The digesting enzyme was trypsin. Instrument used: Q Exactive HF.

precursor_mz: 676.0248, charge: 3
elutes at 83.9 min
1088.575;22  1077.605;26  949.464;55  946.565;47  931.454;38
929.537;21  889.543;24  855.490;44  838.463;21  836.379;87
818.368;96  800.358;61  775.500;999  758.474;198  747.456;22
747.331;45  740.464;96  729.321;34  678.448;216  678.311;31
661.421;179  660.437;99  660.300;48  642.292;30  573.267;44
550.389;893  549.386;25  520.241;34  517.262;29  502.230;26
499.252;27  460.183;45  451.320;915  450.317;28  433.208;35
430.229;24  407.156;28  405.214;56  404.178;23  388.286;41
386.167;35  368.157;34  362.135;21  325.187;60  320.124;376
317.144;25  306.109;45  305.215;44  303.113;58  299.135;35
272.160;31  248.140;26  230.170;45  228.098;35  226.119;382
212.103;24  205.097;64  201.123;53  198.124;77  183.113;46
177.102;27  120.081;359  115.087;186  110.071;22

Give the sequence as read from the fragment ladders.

Precursor m/z 676.0248 at 3+ works out to 2025.053 Da neutral mass.

y-ion ladder, read starting at the C-terminus, from H2O plus a proton (19.018):
y1 451.320: +432.302 = K(+304.21)
y2 550.389: +99.069 = V
y3 678.448: +128.059 = Q
y4 775.500: +97.052 = P
y5 889.543: +114.043 = N
y6 946.565: +57.022 = G
y7 1077.605: +131.040 = M
Last y ion to whole peptide (MH+): 948.45 = a gap that this step does not resolve

b ladder as read from the N-terminus, with a proton (1.007) as the base:
b2 205.097: +204.090 = a gap that fits F + G (order open)
b3 320.124: +115.027 = D
b4 433.208: +113.084 = L/I
b5 520.241: +87.033 = S
b7 678.311: +158.070 = a gap that fits A + S, or G + T (order open)
b9 836.379: +158.068 = a gap that fits A + S, or G + T (order open)
b10 949.464: +113.085 = L/I

These singly charged ions give only part of the sequence: {204.090}DLS{158.070}{158.068}LMGNPQVK(tmtpro). I and L are not distinguished.

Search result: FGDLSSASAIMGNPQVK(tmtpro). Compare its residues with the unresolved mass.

204.090 Da is FG, whose residues add up to 204.090.
158.070 Da is SA, whose residues add up to 158.069.
158.068 Da is SA, whose residues add up to 158.069.
Peptide mass: 2025.053 Da (calculated).

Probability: 0.99
Fragment matches:
  451.320 y1
  550.389 y2
  678.448 y3
  775.500 y4
  889.543 y5
  946.565 y6
  1077.605 y7
  205.097 b2
  320.124 b3
  433.208 b4
  520.241 b5
  678.311 b7
  836.379 b9
  949.464 b10
  660.437 y3-H2O
  661.421 y3-NH3
  758.474 y4-NH3
  929.537 y6-NH3
  502.230 b5-H2O
  660.300 b7-H2O
  747.331 b8-H2O
  818.368 b9-H2O
  931.454 b10-H2O
  177.102 a2
  405.214 a4
  183.113 internal LS-H2O
  198.124 internal PQ-CO
  201.123 internal LS
  212.103 internal NP
  226.119 internal PQ
  272.160 internal SAI
  303.113 internal MGN
  317.144 internal SASA
  325.187 internal PQV
  120.081 imm(F)
  305.215 cleaved tag